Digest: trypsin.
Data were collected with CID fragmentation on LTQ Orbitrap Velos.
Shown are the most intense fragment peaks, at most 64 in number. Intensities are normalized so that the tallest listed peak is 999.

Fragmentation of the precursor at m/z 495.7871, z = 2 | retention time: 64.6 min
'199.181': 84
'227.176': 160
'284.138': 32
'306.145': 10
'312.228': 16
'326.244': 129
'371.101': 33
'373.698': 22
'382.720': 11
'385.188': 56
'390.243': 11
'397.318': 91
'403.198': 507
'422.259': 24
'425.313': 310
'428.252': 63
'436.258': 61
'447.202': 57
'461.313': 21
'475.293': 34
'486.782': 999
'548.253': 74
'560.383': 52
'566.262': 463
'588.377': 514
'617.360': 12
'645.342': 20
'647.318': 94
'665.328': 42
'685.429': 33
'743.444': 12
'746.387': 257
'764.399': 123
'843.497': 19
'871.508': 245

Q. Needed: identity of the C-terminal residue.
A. T (threonine).

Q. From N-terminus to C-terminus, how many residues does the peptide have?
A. 8 residues in total.

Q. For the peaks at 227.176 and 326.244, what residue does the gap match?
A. A gap of 99.068 fits valine (V), residue mass 99.068.

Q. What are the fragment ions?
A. y_2 306.145, y_3 403.198, y_4 566.262, y_5 665.328, y_6 764.399, b_2 227.176, b_3 326.244, b_4 425.313, b_5 588.377, b_6 685.429, b_7 871.508, y_3-H2O 385.188, y_4-H2O 548.253, y_5-H2O 647.318, y_6-H2O 746.387, a_2 199.181, a_4 397.318, a_5 560.383, precursor-H2O++ 486.782, internal-PW 284.138, internal-LVV 312.228, internal-YPW 447.202, internal-LVVY 475.293

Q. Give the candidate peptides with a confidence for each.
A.
1. LLVVYPWT - very high

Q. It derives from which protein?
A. Hemoglobin subunit delta (HBD, P02042), residues 32 to 39 (shared; other genes: 6).

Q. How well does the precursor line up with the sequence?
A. The mass error is +1.1 ppm, as the calculated m/z is 495.7866.

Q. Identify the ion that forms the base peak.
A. At m/z 486.782 the ion is precursor-H2O++, which denotes the whole peptide after loss of water.